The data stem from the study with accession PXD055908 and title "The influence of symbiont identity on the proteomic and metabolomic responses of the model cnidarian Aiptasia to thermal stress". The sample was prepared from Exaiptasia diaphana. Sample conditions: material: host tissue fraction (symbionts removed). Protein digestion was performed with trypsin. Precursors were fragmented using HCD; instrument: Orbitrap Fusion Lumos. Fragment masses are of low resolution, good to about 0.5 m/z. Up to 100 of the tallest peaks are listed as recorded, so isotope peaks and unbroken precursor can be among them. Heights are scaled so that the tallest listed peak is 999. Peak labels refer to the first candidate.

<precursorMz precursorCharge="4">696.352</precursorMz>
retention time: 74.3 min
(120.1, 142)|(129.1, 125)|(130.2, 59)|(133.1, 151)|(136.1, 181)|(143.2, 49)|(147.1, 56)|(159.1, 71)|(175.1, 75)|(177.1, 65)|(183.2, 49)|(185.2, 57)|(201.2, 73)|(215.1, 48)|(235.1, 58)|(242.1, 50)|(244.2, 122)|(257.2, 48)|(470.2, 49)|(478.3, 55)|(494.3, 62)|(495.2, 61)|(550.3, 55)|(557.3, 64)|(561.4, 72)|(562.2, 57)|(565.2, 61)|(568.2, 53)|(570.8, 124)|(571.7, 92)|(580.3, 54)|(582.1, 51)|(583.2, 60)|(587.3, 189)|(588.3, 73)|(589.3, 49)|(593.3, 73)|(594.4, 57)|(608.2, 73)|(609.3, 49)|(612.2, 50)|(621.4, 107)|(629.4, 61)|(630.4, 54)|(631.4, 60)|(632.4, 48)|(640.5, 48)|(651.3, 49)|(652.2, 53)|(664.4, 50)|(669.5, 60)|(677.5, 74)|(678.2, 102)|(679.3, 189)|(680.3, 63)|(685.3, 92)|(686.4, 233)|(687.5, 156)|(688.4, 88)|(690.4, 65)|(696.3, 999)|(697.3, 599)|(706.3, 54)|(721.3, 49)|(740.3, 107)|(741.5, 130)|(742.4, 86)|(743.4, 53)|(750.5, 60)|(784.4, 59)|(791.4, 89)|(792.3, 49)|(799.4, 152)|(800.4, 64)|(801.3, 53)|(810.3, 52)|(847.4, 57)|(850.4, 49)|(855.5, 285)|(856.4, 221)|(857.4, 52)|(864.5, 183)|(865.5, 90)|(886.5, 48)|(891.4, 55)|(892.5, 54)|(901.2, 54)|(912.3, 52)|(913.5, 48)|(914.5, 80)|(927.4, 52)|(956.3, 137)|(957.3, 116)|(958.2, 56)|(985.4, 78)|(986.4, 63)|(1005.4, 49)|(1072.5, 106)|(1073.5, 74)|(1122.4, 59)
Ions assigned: 120.1 (imm(F)), 129.1 (y(1)-H2O), 147.1 (y(1)), 242.1 (b(2)), 244.2 (y(2)), 478.3 (y(4)), 580.3 (b(10)++), 593.3 (y(5)), 686.4 (b(12)++), 690.4 (b(6)-H2O), 706.3 (y(12)++), 740.3 (y(6)), 750.5 (b(13)++), 855.5 (y(7)), 864.5 (b(15)++), 891.4 (b(8)-H2O), 956.3 (y(8))
Top candidate: QLQSNHSNLHVLQLDVTDFDSFPK
ID confidence: 99%
Molecular formula: C123H188N34O40; Calculated monoisotopic mass: 2781.3722 Da; Intensity explained: 20%; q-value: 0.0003; Observed mass: 2781.379 Da; Residues the ladder does not order: Q1-L2, Q3-H10, V11-L12, L14-D15, S21-F22